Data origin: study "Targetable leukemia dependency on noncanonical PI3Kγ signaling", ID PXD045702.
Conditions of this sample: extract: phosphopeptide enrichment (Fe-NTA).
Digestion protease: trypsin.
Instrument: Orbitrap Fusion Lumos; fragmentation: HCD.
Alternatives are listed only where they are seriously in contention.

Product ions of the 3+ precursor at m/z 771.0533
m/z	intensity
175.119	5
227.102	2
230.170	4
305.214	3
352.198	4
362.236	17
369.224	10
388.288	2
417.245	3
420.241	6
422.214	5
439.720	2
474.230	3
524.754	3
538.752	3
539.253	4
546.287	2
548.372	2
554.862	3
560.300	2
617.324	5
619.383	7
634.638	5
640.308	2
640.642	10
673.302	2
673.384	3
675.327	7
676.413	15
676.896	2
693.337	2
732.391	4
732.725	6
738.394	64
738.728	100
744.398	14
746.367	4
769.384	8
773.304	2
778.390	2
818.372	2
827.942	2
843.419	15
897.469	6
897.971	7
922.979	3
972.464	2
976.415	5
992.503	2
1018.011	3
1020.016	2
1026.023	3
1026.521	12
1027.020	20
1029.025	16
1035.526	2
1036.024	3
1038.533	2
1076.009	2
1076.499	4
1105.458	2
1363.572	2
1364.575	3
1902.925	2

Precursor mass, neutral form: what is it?
The calculation (m/z − 1.00728) × 3 returns 2310.138 Da.

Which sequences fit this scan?
(tmtpro)-DAS(ph)DGEDEK(tmtpro)PPLPPR (0.99)

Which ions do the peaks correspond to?
738.728: precursor-H3PO4(3+) iso1
738.394: precursor-H3PO4(3+)
676.413: y6
369.224: y3
769.384: b9-H3PO4(2+)
897.971: y14-H3PO4(2+) iso1
619.383: y8(2+)
675.327: b4-H3PO4
420.241: b1
897.469: y14-H3PO4(2+)
976.415: b7-H3PO4
175.119: y1
352.198: y3-NH3
922.979: b12-H3PO4(2+)
305.214: tag ion
554.862: y7(2+)
676.896: y9(2+)
818.372: b9(2+)
560.300: b3-H3PO4
773.304: b4
1105.458: b8-H3PO4

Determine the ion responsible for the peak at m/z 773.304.
m/z 773.304 is assigned as b4, that is, the first 4 residues (DASD), charge 1+.

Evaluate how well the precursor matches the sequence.
The theoretical m/z is 771.0536, which gives an error of -0.4 ppm.